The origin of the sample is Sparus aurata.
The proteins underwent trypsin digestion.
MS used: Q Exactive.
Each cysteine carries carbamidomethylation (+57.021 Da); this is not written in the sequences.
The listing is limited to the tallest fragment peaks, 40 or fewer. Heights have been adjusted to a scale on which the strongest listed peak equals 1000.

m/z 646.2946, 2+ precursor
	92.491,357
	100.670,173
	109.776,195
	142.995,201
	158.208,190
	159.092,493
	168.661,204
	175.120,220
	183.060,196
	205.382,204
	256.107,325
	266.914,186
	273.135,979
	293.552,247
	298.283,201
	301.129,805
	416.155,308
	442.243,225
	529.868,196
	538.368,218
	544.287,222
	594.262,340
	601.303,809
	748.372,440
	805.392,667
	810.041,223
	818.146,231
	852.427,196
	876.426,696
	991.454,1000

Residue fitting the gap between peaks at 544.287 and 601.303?
With a residue mass of 57.021, glycine (G) matches the gap of 57.016.

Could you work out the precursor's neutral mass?
Using (m/z − 1.00728) × 2, the mass is 1290.575 Da.

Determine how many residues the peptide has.
Length: 13 residues.

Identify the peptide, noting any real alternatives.
NWDAGFGGPGASR
P(correct): 0.99

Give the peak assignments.
- 175.120: y1
- 544.287: y6
- 601.303: y7
- 748.372: y8
- 805.392: y9
- 876.426: y10
- 991.454: y11
- 301.129: b2
- 416.155: b3
- 273.135: a2
- 159.092: Imm-W

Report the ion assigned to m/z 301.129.
For m/z 301.129, the assignment is b2: the first 2 residues (NW), charge 1+.

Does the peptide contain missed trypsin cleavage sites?
No site was missed.